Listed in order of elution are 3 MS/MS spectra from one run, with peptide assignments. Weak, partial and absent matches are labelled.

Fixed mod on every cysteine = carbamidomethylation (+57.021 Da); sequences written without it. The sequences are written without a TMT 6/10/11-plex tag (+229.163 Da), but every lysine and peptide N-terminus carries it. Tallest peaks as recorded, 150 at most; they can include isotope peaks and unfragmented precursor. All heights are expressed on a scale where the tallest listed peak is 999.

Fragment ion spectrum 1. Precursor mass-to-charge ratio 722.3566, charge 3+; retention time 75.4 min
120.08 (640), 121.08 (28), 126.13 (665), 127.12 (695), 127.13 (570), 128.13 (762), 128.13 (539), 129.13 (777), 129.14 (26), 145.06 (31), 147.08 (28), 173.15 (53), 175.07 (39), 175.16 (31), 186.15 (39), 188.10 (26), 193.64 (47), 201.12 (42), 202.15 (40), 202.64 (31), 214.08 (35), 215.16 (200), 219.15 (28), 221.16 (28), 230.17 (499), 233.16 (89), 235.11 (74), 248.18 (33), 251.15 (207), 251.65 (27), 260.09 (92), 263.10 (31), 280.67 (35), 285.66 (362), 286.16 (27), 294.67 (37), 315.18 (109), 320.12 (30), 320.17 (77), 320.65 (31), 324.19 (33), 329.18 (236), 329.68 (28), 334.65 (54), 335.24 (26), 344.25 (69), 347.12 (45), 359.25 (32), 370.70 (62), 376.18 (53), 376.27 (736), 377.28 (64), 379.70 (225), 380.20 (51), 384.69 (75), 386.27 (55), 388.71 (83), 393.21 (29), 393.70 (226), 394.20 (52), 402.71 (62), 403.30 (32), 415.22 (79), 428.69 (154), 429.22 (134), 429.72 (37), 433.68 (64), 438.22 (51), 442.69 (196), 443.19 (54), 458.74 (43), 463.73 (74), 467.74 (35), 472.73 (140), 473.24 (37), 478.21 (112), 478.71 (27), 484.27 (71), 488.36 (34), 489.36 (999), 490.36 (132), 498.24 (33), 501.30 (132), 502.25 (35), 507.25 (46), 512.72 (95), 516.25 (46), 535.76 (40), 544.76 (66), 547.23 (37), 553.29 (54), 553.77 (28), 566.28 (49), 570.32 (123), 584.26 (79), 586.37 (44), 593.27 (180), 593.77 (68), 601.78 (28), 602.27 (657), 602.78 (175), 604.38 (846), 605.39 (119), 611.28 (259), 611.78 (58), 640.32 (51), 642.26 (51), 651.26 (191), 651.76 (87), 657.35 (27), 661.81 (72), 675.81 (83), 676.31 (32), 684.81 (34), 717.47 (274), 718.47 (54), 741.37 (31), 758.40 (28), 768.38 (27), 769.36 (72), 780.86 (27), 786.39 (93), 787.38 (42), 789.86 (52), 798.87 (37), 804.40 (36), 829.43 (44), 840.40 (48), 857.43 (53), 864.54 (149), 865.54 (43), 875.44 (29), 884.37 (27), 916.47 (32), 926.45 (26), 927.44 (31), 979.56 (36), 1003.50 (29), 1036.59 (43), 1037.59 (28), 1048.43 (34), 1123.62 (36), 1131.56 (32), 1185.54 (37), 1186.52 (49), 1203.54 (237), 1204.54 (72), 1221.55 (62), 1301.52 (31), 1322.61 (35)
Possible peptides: unknown

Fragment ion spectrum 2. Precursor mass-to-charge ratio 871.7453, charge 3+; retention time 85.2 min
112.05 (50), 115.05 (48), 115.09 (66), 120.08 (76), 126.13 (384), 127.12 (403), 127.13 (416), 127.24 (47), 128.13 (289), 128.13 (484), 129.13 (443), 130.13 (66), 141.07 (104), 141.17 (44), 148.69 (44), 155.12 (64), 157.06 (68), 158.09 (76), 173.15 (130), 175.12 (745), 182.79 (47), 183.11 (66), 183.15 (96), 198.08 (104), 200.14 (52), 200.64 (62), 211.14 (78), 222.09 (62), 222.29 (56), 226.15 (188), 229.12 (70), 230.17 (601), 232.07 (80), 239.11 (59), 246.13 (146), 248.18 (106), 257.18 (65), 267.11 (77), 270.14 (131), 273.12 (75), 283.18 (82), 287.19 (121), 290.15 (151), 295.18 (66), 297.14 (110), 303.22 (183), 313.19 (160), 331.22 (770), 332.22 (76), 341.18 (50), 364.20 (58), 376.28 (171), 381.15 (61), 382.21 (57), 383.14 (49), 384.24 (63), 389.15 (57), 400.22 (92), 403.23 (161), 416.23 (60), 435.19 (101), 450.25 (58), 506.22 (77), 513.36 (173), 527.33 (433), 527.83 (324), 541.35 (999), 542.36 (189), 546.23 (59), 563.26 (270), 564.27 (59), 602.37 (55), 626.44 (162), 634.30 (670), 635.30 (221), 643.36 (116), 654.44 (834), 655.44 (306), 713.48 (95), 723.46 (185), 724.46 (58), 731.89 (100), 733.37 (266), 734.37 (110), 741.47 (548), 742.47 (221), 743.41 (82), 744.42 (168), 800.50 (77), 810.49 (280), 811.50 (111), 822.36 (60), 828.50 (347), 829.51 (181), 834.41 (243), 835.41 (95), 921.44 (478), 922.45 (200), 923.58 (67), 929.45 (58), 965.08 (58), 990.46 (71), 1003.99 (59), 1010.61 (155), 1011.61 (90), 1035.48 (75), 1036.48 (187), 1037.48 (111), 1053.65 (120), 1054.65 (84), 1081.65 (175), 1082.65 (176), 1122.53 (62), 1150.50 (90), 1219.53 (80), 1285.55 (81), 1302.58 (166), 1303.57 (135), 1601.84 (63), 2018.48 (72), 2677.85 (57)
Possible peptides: unassigned

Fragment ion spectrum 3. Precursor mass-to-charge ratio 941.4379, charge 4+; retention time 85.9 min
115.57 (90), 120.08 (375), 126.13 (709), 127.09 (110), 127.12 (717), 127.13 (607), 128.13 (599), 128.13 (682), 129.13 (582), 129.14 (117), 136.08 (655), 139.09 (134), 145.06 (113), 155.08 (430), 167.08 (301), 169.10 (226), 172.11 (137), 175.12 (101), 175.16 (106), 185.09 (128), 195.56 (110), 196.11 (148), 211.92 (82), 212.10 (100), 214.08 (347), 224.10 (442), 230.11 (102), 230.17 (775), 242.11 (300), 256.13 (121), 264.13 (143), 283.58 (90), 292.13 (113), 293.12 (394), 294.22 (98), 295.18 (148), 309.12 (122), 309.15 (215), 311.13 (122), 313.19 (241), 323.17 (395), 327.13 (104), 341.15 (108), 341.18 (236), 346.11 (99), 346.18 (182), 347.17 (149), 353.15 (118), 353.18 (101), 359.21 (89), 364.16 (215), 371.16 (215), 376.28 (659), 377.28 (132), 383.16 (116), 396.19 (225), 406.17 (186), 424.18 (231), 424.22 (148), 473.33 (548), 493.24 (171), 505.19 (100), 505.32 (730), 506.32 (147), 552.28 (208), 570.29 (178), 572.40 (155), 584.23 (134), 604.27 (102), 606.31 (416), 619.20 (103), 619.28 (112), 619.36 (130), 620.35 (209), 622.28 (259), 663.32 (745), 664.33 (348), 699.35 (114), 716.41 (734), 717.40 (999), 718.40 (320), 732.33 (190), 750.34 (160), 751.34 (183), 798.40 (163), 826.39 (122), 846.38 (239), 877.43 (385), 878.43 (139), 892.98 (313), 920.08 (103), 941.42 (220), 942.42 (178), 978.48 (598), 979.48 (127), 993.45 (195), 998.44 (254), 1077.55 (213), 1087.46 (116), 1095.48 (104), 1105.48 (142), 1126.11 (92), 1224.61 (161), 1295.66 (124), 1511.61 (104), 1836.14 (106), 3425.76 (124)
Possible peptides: none found

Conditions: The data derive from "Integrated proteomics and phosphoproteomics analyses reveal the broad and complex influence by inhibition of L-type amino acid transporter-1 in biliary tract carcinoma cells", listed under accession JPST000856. Sample: Homo sapiens. enzyme=trypsin. Acquisition was done on Q Exactive.